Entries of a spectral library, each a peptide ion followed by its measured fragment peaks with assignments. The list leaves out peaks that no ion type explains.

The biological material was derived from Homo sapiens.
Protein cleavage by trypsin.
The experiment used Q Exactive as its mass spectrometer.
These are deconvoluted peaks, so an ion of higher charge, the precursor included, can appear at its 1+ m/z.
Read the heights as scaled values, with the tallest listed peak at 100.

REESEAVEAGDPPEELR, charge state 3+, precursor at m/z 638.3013
129.067;3 = int(AG),
143.119;2 = int(AV-28),
157.110;2 = y1-18,
158.094;2 = y1-17,
171.114;2 = int(AV),
175.120;9 = y1,
201.125;4 = int(VE-28),
227.103;2 = int(PE),
229.121;3 = int(VE),
244.095;3 = int(AGD),
288.205;7 = y2,
399.238;2 = y3-18,
415.198;3 = b3,
417.249;3 = y3,
453.197;3 = int(PPEE),
603.277;3 = a5,
631.270;17 = b5,
643.346;25 = y5,
674.314;8 = a6,
702.309;37 = b6,
723.375;6 = y6-17,
740.399;100 = y6,
773.384;16 = a7,
801.378;21 = b7,
902.429;7 = a8,
930.421;12 = b8,
1173.510;7 = b11
Assignment confidence: 99%

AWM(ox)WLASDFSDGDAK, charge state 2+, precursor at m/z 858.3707
120.082;17 = imm(F),
129.103;32 = y1-18,
130.087;21 = y1-17,
147.114;48 = y1,
159.093;58 = imm(W),
201.125;17 = y2-17,
218.152;56 = y2,
230.133;23 = a2,
244.094;65 = int(GDA),
258.126;52 = b2,
274.105;11 = int(ASD),
306.129;35 = int(WM(ox)-28),
334.124;42 = int(WM(ox)),
359.122;57 = int(DGDA),
390.201;51 = y4,
405.162;69 = b3,
447.209;28 = int(M(ox)WL),
505.230;23 = y5,
592.260;39 = y6,
640.329;11 = b5-64,
739.329;53 = y7,
854.360;21 = y8,
941.390;55 = y9,
994.419;11 = y10-18,
1012.429;100 = y10,
1125.516;45 = y11,
1311.594;40 = y12
Assignment confidence: 99%